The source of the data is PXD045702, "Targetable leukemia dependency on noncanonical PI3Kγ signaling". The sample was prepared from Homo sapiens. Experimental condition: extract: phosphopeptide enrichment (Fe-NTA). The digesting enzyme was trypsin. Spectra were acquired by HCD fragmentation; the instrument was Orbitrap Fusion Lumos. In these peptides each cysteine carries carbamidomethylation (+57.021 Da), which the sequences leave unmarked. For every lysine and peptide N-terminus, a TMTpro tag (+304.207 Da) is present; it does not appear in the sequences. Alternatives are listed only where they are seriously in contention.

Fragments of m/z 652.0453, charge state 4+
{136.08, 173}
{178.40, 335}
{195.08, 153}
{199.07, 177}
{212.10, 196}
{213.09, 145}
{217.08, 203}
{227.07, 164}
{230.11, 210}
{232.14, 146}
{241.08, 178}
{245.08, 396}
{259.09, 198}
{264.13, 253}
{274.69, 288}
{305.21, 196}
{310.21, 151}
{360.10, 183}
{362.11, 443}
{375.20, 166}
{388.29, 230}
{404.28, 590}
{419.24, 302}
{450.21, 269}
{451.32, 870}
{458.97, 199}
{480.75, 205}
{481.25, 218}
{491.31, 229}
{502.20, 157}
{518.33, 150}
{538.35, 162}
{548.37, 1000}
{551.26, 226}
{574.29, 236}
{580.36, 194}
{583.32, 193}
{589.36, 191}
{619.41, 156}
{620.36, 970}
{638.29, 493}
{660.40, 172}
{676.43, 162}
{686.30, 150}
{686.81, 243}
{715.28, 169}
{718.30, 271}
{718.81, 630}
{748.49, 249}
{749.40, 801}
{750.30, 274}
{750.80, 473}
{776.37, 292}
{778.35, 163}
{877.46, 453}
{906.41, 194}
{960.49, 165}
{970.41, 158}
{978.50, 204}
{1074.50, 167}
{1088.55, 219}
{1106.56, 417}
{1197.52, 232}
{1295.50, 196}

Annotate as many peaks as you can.
232.14 is y2, 305.21 is tag ion, 362.11 is int(PPS[Phospho]), 404.28 is b1, 450.21 is y4, 491.31 is b2, 551.26 is y5, 574.29 is y6-CH4SO, 620.36 is b3, 638.29 is y6, 718.30 is y15-CH4SO++, 749.40 is b4, 750.30 is y15++, 750.80 is y15++ isotope, 778.35 is y8-CH4SO, 877.46 is b5, 906.41 is y10-CH4SO, 960.49 is b6-H2O, 970.41 is y10, 978.50 is b6, 1074.50 is y12-CH4SO, 1088.55 is b7-H2O, 1106.56 is b7

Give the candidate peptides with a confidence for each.
VSEEQTQPPS[Phospho]PAGAGM[Oxidation]STAM[Oxidation]GR
Confidence in the match: 99%
Other contenders: none close

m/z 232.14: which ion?
m/z 232.14 is identified as y2, representing the last 2 residues (GR), charge 1+.

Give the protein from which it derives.
Gamma-interferon-inducible protein 16 (IFI16, Q16666), residues 144 to 165.

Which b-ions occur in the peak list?
b1, b2, b3, b4, b5, b6 and b7.

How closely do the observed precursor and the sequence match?
Expected m/z 652.0453; deviation 0.0 ppm.